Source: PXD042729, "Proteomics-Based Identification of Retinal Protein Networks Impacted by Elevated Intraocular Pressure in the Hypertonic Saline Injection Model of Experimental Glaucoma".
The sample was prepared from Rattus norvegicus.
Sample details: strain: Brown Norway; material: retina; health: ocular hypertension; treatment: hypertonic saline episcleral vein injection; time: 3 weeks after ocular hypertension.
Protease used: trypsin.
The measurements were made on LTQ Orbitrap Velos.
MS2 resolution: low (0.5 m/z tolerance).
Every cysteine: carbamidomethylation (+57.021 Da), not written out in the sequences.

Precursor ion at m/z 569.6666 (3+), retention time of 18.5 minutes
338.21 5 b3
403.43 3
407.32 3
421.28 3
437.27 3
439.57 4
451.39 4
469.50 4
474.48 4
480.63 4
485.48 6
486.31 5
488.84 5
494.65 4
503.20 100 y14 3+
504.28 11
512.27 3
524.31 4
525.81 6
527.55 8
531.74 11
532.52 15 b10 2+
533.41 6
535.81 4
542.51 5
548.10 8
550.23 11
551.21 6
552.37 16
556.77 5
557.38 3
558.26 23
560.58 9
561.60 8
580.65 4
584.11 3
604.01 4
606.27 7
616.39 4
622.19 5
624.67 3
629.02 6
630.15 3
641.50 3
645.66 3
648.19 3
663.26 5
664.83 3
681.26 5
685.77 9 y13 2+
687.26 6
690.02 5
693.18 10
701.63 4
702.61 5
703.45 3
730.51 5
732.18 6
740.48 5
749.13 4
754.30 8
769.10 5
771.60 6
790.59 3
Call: LSHLKPNSEGLAIVTK
Est. probability: 0.99
Bonds covered: 3 of 15; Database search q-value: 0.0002; Observed mass: 1705.978 Da; Residues whose order the peaks leave open: L1-S2, L4-G10, L11-K16